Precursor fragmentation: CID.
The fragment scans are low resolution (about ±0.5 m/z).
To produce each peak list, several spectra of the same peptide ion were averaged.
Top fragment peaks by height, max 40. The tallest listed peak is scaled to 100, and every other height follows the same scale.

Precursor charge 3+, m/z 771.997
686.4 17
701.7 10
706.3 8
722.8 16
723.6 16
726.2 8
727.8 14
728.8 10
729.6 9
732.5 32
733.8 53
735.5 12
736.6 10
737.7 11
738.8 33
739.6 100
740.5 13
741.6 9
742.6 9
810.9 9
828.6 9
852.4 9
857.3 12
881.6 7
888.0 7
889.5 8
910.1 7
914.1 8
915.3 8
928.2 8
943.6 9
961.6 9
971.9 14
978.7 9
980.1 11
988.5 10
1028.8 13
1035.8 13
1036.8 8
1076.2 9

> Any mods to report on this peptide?
Yes. Modification(s): phosphorylation on S12.

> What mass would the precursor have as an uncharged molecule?
The calculation (m/z − 1.00728) × 3 returns 2312.969 Da.

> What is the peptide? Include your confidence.
KWADIDVDDDES[+79.9663]INDNEIK
Match confidence: high
Could also be: nothing close

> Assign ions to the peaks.
739.6	prec-H3PO4^3
732.5	y6
686.4	y11^2 or b12-H3PO4^2
1035.8	b18-H3PO4^2
943.6	b8
729.6	b6
828.6	b7

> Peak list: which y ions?
y6.

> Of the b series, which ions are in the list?
b6, b7 and b8.